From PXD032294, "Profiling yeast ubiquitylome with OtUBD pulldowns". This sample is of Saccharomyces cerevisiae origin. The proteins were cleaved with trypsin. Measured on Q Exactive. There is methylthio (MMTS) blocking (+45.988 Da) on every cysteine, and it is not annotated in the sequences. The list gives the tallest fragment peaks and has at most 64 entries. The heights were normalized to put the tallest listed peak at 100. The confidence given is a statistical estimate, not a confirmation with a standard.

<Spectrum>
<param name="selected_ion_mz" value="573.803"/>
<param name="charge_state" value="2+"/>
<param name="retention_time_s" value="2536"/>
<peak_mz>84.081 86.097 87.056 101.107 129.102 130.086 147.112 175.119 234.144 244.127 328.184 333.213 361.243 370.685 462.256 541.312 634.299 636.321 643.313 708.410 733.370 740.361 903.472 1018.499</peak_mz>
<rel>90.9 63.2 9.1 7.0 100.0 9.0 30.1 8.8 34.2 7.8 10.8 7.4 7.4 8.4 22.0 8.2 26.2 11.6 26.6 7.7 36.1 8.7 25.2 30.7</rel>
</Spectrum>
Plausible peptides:
#1 KDGIVGDEVSK | high
Mods: none; Monoisotopic mass: 1145.5928 Da; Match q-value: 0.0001; Source protein: Peroxisomal membrane protein PEX14 (PEX14, P53112); Protein positions: 56-66; Species: Saccharomyces cerevisiae; Precursor neutral mass: 1145.591 Da; Order taken from the database: G3-I4, G6-D7
Explained peaks: 84.081: K-NH3 immonium | 86.097: L/I immonium | 101.107: a1+ | 129.102: y1-H2O+ | 130.086: y1-NH3+ | 147.112: y1+ | 234.144: y2+ | 244.127: b2+ | 333.213: y3+ | 462.256: y4+ | 634.299: y6+ | 733.370: y7+ | 903.472: y9+ | 1018.499: y10+